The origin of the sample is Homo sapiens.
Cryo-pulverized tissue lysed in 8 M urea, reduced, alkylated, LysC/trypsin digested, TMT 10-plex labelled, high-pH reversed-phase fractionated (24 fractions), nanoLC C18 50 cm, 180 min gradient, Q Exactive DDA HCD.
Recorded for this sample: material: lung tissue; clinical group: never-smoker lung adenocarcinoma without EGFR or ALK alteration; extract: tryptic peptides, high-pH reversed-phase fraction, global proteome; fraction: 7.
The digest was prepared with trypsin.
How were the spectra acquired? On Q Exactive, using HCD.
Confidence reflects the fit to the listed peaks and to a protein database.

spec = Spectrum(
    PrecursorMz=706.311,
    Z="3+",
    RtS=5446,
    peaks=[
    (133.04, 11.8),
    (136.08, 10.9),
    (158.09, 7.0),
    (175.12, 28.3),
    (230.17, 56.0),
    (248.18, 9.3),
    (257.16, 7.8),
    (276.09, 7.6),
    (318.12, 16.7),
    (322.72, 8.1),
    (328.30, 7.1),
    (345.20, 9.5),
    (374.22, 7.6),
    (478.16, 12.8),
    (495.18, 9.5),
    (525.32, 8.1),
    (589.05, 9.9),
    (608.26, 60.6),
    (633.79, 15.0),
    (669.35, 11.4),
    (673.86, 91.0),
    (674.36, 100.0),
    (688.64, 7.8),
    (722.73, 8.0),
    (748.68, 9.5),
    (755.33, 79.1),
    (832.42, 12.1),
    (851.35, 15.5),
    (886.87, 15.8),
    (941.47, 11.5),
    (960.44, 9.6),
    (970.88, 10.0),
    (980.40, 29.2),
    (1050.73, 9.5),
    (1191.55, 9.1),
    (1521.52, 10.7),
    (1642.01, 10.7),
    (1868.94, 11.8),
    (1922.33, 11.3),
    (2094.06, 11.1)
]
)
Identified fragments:
| m/z | ion |
|---|---|
| 133.04 | immonium C(cam) |
| 136.08 | immonium Y |
| 158.09 | y1-NH3 |
| 175.12 | y1 |
| 230.17 | whole tag |
| 318.12 | y2-NH3 |
| 345.20 | b1 |
| 478.16 | y3-NH3 |
| 495.18 | y3 |
| 608.26 | y4 |
| 633.79 | b9++ |
| 669.35 | b5-NH3 |
| 755.33 | b11++ |
| 832.42 | b6-NH3 |
| 851.35 | y6 |
| 886.87 | y14++ |
| 980.40 | y7 |
Assignment: [+229.1629]-DAGGRYC[+57.0215]QEQDLC[+57.0215]C[+57.0215]R, 0.90
Chemical formula: C80[13C]4H134N27[15N]O30S3 | Matched intensity: 51% | Bonds covered: 6 of 14 | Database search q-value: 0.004 | Observed mass: 2115.911 Da